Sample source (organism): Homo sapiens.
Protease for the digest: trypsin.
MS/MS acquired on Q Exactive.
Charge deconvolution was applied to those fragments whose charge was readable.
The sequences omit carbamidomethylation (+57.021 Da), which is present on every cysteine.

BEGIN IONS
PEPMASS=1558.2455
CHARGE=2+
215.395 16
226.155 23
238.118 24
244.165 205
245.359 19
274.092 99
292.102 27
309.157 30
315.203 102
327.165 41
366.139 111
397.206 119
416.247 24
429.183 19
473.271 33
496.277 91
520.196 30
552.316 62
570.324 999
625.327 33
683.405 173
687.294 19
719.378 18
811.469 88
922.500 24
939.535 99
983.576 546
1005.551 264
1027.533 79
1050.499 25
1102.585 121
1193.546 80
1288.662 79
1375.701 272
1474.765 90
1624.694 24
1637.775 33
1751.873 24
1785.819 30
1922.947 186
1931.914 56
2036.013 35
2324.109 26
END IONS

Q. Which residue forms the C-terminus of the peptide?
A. That is lysine (K).

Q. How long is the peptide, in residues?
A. It has 29 residues.

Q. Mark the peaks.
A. y6 = 570.324, y12 = 1375.701, y2 = 244.165, y17 = 1922.947, y7 = 683.405, y10 = 1102.585, y3 = 315.203, y9 = 939.535, y13 = 1474.765, y8 = 811.469, b12 = 1193.546, y11 = 1288.662, y6-18 = 552.316, internal PGTA = 327.165, y18 = 2036.013, y5 = 473.271, y21 = 2324.109, b16-17 = 1624.694, y9-17 = 922.500, y4 = 416.247, y15 = 1751.873, y2-18 = 226.155

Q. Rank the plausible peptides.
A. VTISCSGSSSNIGNNYVSWYQQLPGTAPK
Reliability: 99%